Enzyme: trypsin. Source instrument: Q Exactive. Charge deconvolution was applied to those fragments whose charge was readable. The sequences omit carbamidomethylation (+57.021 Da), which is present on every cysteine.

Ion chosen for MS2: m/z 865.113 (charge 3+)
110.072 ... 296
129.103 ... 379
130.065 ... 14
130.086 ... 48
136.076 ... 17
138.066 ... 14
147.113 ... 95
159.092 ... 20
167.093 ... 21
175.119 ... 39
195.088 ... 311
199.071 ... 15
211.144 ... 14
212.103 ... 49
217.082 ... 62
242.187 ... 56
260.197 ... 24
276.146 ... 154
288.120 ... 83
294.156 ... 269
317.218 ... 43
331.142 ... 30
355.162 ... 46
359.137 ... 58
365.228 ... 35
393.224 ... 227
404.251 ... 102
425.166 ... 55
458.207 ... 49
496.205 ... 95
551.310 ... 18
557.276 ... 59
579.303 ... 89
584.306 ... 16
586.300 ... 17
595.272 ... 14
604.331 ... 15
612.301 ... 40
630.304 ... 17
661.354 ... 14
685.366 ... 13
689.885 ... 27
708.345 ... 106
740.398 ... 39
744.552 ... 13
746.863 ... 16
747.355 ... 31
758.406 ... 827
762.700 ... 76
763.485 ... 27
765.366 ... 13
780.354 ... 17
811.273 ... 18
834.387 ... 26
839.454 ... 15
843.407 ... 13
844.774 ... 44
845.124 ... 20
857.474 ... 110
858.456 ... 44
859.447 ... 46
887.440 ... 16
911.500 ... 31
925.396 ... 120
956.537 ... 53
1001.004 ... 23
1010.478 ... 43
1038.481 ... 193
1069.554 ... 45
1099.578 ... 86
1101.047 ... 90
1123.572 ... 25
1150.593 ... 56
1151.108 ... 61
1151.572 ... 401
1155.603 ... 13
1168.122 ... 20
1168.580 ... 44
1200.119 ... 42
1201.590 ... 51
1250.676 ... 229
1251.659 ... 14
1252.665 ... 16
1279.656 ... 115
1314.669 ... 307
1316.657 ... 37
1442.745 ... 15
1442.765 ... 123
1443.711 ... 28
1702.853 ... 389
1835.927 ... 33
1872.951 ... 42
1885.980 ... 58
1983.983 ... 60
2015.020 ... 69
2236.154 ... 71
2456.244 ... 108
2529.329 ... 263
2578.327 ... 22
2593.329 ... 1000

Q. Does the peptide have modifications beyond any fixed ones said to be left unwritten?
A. Yes. On the peptide: oxidation on M14.

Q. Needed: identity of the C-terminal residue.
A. Lysine, symbol K.

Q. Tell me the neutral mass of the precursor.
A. Computed: 2592.317 Da. Method: (m/z − 1.00728) × 3.

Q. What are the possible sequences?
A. HGVVWEGCLLKPNM(ox)VVPGAESGLK [almost certain]

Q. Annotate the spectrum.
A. {"H immonium": 110.072, "y1-H2O+": 129.103, "y1-NH3+": 130.086, "y1+": 147.113, "W immonium": 159.092, "a2+": 167.093, "b2+": 195.088, "int. ES-H2O": 199.071, "int. PN": 212.103, "int. ES": 217.082, "y2-H2O+": 242.187, "y2+": 260.197, "b3-H2O+": 276.146, "int. AES": 288.120, "b3+": 294.156, "y3+": 317.218, "int. GCL": 331.142, "int. PGAE": 355.162, "int. PNM(ox)": 359.137, "a4+": 365.228, "b4+": 393.224, "y4+": 404.251, "int. PNM(ox)V": 458.207, "a5+": 551.310, "int. PNM(ox)VV": 557.276, "b5+": 579.303, "y6+": 604.331, "y7+": 661.354, "b6+": 708.345, "y8-H2O+": 740.398, "b7-H2O+": 747.355, "y8+": 758.406, "b7+": 765.366, "y9-H2O+": 839.454, "y9+": 857.474, "precursor-NH3+++": 859.447, "b8+": 925.396, "y10+": 956.537, "b9+": 1038.481, "y20++": 1101.047, "a10+": 1123.572, "y21++": 1150.593, "b10+": 1151.572, "y22-CH4SO++": 1168.122, "y22++": 1200.119, "y13-CH4SO+": 1250.676, "a11+": 1251.659, "a11+ isotope": 1252.665, "b11+": 1279.656, "y13+": 1314.669, "y14+": 1442.765, "b16+": 1835.927, "y18+": 1885.980, "y19+": 2015.020, "y23+": 2456.244, "precursor+": 2593.329}

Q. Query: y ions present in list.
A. y1, y2, y3, y4, y6, y7, y8, y9, y10, y13, y14, y18, y19, y20, y21, y22 and y23.

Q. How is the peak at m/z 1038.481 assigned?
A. The peak at m/z 1038.481 belongs to b9+, i.e. the first 9 residues (HGVVWEGCL), charge 1+.

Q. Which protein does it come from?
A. Fructose-bisphosphate aldolase, glycosomal (ALD, P07752), residues 230 to 253.

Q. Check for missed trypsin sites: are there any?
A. No missed sites.